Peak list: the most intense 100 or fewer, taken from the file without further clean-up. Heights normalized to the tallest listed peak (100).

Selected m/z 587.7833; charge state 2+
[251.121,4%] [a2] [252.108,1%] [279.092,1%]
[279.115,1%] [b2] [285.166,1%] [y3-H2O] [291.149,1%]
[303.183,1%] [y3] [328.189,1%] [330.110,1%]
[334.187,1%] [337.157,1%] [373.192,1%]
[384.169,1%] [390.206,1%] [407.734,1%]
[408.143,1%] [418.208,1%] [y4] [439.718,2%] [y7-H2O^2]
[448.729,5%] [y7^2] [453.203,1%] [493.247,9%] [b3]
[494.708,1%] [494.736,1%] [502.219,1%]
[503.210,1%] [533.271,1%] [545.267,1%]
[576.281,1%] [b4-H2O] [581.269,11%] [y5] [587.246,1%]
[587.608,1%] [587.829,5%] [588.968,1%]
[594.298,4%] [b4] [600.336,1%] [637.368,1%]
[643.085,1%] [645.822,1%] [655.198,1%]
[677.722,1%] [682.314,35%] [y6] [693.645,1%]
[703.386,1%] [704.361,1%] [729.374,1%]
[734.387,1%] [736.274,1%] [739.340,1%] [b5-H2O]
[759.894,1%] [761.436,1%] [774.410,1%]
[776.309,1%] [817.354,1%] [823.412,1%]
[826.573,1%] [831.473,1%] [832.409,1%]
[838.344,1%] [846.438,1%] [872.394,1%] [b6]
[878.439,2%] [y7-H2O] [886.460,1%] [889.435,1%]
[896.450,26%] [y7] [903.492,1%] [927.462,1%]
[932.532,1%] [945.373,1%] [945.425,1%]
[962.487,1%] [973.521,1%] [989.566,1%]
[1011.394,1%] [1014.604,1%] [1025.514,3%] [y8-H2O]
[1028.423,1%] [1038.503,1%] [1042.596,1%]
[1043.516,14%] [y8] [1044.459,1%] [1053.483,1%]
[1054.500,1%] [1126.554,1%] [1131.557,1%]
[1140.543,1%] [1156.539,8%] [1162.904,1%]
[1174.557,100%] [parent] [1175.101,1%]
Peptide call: MFK[+86.0368]TYDAGR
Estimated probability: 90%
Other contenders: n/a
Mods: hydroxyisobutyrylation on K3
Calculated monoisotopic mass: 1173.5488 Da
Bond coverage: 6 of 8
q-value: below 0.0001
Protein: EF-hand domain-containing protein D1 (Efhd1, Q9D4J1)
Organism: Mus musculus
Neutral mass: 1173.552 Da
Stretches of unproven order: A7-R9

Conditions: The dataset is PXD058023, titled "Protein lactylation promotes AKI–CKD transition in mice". Taxonomy: Mus musculus. Sample details: material: kidney. The digest was prepared with trypsin. Spectra from timsTOF Pro. Note that fragments of known charge are reported as if singly charged.